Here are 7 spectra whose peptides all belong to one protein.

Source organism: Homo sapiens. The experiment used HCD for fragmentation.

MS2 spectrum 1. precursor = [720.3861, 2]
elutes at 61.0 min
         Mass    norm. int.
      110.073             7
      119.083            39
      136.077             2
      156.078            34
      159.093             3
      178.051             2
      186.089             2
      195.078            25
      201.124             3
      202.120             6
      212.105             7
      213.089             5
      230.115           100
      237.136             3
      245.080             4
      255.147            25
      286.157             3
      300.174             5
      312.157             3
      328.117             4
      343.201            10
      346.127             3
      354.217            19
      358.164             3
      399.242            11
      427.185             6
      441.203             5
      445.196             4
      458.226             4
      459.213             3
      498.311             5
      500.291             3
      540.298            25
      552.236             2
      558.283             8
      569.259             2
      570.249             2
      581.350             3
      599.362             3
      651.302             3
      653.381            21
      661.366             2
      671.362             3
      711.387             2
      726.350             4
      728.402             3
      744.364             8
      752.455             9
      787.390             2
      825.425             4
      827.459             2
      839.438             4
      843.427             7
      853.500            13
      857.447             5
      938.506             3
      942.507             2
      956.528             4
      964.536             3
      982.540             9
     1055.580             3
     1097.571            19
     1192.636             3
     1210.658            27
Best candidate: TQLDETVLWVVH 99%
Matched peaks: {"b2": 230.115, "y1": 156.078, "y10": 1210.658, "y4": 540.298, "y2": 255.147, "y5": 653.381, "y9": 1097.571, "y3": 354.217, "y7": 853.500, "internal-VLW": 399.242, "b3": 343.201, "y8": 982.540, "y6": 752.455, "immonium H": 110.073, "b2-H2O": 212.105, "a2": 202.120, "internal-VLWV": 498.311, "b4-NH3": 441.203, "internal-LW": 300.174, "b2-NH3": 213.089, "b4": 458.226, "internal-DETV": 445.196, "internal-DE": 245.080, "internal-DET-H2O": 328.117, "immonium W": 159.093, "internal-LDE": 358.164, "internal-LDET": 459.213, "internal-WV": 286.157, "internal-DET": 346.127, "y8-H2O": 964.536, "y2-H2O": 237.136, "internal-TV": 201.124, "y10-H2O": 1192.636, "internal-TVLW": 500.291, "b5-NH3": 570.249, "b7": 787.390, "b5-H2O": 569.259, "p-H2O(2+)": 711.387}

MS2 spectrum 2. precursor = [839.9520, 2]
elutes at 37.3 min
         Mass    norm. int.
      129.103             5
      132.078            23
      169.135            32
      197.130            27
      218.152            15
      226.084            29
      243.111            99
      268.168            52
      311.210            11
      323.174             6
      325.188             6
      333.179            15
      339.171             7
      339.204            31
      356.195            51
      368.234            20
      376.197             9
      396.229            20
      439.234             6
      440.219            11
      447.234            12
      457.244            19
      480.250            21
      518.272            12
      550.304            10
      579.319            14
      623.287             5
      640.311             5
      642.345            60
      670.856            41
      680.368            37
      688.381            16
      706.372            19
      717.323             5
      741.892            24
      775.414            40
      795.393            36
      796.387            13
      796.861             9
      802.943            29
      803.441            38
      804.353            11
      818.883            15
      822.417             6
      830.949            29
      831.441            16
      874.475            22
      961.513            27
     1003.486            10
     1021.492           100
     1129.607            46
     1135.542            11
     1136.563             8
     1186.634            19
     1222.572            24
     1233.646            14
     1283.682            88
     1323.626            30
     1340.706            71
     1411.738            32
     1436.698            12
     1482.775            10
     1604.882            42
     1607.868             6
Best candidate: PVAAGPGPASVSGLAAGSGR 99%
Matched peaks: {"y15": 1283.682, "y16": 1340.706, "y15(2+)": 642.345, "b3": 268.168, "y13": 1129.607, "y16(2+)": 670.856, "y9": 775.414, "a2": 169.135, "y17": 1411.738, "b4": 339.204, "p-H2O(2+)": 830.949, "b2": 197.130, "y11": 961.513, "y18(2+)": 741.892, "y10": 874.475, "b5": 396.229, "a5": 368.234, "y14": 1186.634, "y17(2+)": 706.372, "p-NH3(2+)": 831.441, "y8": 688.381, "y5": 447.234, "y6": 518.272, "a4": 311.210, "b7": 550.304, "y18": 1482.775, "y4": 376.197, "internal-PGPA": 323.174}

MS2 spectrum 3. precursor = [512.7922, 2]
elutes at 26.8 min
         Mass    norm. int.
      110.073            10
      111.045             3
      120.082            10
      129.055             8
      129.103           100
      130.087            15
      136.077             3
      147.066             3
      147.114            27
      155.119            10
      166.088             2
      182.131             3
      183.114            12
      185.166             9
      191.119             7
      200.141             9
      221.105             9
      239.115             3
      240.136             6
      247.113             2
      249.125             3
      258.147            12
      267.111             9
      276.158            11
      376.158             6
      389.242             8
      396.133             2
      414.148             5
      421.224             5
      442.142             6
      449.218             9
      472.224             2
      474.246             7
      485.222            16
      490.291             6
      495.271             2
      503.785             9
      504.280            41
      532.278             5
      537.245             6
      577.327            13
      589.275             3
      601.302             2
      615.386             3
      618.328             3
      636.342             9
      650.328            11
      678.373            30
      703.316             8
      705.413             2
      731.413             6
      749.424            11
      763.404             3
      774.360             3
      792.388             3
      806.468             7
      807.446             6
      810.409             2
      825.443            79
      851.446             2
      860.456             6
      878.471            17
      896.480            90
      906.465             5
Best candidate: KAFTSTLEK 99%
Matched peaks: {"y1-H2O": 129.103, "y8": 896.480, "y7": 825.443, "p-NH3(2+)": 504.280, "y6": 678.373, "y1": 147.114, "b8": 878.471, "y1-NH3": 130.087, "y5": 577.327, "y2-H2O": 258.147, "b2-NH3": 183.114, "b7": 749.424, "y2": 276.158, "immonium F": 120.082, "p-H2O(2+)": 503.785, "b2": 200.141, "b6": 636.342, "y3": 389.242, "y4": 490.291, "b7-H2O": 731.413, "b8-H2O": 860.456, "b2-H2O": 182.131, "internal-FT": 249.125, "b6-H2O": 618.328}

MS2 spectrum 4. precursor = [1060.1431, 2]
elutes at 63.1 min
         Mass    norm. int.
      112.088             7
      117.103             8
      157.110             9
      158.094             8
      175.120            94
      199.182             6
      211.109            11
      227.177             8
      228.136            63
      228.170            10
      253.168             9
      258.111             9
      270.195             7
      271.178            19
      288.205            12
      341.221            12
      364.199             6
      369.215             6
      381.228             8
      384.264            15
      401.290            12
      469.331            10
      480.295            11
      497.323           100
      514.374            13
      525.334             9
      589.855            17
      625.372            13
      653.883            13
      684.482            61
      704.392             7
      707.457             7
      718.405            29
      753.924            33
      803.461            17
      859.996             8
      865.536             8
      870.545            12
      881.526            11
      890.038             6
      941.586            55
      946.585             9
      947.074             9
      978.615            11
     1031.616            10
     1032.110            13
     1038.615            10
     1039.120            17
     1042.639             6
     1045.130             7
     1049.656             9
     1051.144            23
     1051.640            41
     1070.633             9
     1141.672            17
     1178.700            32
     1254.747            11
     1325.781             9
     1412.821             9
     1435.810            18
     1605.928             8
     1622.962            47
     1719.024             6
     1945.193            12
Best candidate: VQLRPLSALAEAGEAVLLLR 99%
Matched peaks: {"b4": 497.323, "y1": 175.120, "b2": 228.136, "y6": 684.482, "y9": 941.586, "y16": 1622.962, "p-NH3(2+)": 1051.640, "b15(2+)": 753.924, "b11": 1178.700, "b14(2+)": 718.405, "p-H2O(2+)": 1051.144, "y2-NH3": 271.178, "b14": 1435.810, "b11(2+)": 589.855, "b16(2+)": 803.461, "y11": 1141.672, "y3-NH3": 384.264, "b12(2+)": 625.372, "b13(2+)": 653.883, "y4": 514.374, "y8": 870.545, "b3": 341.221, "y2": 288.205, "y3": 401.290, "b4-NH3": 480.295, "y12": 1254.747, "b2-NH3": 211.109, "y17-NH3(2+)": 881.526, "b9": 978.615, "a4": 469.331, "internal-EAG": 258.111, "y18(2+)": 946.585, "y1-H2O": 157.110, "y10": 1070.633, "b10(2+)": 525.334, "y14": 1412.821, "b10": 1049.656, "y13": 1325.781, "y1-NH3": 158.094, "internal-LL": 227.177, "b8": 865.536, "b17(2+)": 859.996, "y16-NH3": 1605.928, "immonium R-NH3": 112.088, "b6": 707.457, "y2-H2O": 270.195, "y17(2+)": 890.038, "internal-LL-CO": 199.182, "internal-PLSA": 369.215}

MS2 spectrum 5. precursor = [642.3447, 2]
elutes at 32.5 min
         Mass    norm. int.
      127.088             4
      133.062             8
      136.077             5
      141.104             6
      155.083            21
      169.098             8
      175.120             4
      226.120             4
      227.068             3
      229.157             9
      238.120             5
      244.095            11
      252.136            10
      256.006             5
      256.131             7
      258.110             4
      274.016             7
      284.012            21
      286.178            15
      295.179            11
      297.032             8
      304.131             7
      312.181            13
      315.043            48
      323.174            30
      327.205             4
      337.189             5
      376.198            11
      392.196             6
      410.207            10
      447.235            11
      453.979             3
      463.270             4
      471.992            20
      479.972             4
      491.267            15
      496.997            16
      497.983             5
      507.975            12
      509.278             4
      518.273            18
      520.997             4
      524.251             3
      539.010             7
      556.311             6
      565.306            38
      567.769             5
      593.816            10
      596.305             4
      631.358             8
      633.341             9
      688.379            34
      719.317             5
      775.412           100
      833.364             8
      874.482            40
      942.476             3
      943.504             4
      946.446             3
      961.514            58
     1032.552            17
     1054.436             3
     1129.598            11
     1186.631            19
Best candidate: PGPASVSGLAAGSGR 99%
Matched peaks: {"y9": 775.412, "y11": 961.514, "y10": 874.482, "y13(2+)": 565.306, "y8": 688.379, "b4": 323.174, "b2": 155.083, "y14": 1186.631, "y6": 518.273, "y12": 1032.552, "b6-H2O": 491.267, "a4": 295.179, "y5": 447.235, "y4": 376.198, "y13": 1129.598, "b3": 252.136, "b5": 410.207, "y14(2+)": 593.816, "p-H2O(2+)": 633.341, "y7": 631.358, "internal-PA": 169.098, "internal-PAS": 256.131, "b5-H2O": 392.196, "internal-PA-CO": 141.104, "internal-PAS-H2O": 238.120, "y1": 175.120, "b6": 509.278, "internal-GPA": 226.120, "a2": 127.088, "y11-H2O": 943.504, "b7": 596.305}

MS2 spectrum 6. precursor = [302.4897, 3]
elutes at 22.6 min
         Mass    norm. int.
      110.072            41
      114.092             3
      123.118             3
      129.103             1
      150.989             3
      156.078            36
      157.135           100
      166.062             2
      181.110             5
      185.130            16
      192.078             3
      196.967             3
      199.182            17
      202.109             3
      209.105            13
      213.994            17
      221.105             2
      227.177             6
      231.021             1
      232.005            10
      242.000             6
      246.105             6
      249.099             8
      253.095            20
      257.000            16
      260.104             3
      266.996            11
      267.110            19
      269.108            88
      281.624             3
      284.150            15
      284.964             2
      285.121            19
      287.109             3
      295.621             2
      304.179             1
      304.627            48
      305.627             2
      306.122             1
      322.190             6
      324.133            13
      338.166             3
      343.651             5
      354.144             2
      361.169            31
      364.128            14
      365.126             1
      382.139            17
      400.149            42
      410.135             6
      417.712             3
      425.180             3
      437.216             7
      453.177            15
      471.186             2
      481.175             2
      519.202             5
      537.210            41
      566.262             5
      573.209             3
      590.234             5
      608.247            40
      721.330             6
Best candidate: AILAHDEH 99%
Matched peaks: {"a2": 157.135, "y4(2+)": 269.108, "y5(2+)": 304.627, "y3": 400.149, "immonium H": 110.072, "y4": 537.210, "y5": 608.247, "y1": 156.078, "y6(2+)": 361.169, "internal-HD": 253.095, "y2-H2O": 267.110, "y2": 285.121, "y3-H2O": 382.139, "internal-IL-CO": 199.182, "b2": 185.130, "internal-AHDE": 453.177, "internal-AHD": 324.133, "internal-AH": 209.105, "internal-LAHD": 437.216, "y6": 721.330, "internal-IL": 227.177, "internal-LAH": 322.190, "internal-AH-CO": 181.110, "y4-H2O": 519.202, "y5-H2O": 590.234, "y7(2+)": 417.712, "y4-H2O(2+)": 260.104, "y5-H2O(2+)": 295.621}

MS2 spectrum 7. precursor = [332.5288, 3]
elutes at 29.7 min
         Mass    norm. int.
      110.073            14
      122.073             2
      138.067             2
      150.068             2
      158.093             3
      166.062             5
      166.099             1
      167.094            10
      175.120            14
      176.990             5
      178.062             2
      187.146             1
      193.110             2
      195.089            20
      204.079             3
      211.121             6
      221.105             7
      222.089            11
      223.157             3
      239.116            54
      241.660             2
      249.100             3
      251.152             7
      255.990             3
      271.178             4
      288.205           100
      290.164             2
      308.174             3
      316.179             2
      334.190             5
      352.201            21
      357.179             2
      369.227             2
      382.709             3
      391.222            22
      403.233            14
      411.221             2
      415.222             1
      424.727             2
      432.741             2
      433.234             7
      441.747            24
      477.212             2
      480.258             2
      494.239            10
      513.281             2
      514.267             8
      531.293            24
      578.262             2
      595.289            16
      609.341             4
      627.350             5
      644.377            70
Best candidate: LTHLQDLR 99%
Matched peaks: {"y2": 288.205, "y5": 644.377, "internal-TH": 239.116, "y7(2+)": 441.747, "y4": 531.293, "y6(2+)": 391.222, "b3": 352.201, "y1": 175.120, "immonium H": 110.073, "y3": 403.233, "internal-HLQD": 494.239, "y4-NH3": 514.267, "y7-NH3(2+)": 433.234, "internal-TH-H2O": 221.105, "internal-HL": 251.152, "internal-TH-CO": 211.121, "y5-NH3": 627.350, "b3-H2O": 334.190, "y2-NH3": 271.178, "y1-NH3": 158.093, "y6-NH3(2+)": 382.709, "internal-HL-CO": 223.157, "internal-LQD": 357.179, "y7-H2O(2+)": 432.741, "internal-THLQ": 480.258, "y4-H2O": 513.281, "a2": 187.146}

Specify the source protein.
Uncharacterized protein KIAA2013 (KIAA2013, Q8IYS2).

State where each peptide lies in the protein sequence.
VQLRPLSALAEAGEAVLLLR (126-145), PVAAGPGPASVSGLAAGSGR (164-183), PGPASVSGLAAGSGR (169-183), KAFTSTLEK (230-238), TQLDETVLWVVH (279-290), LTHLQDLR (561-568), AILAHDEH (575-582).

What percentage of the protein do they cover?
12%, that is 77 of 634 residues.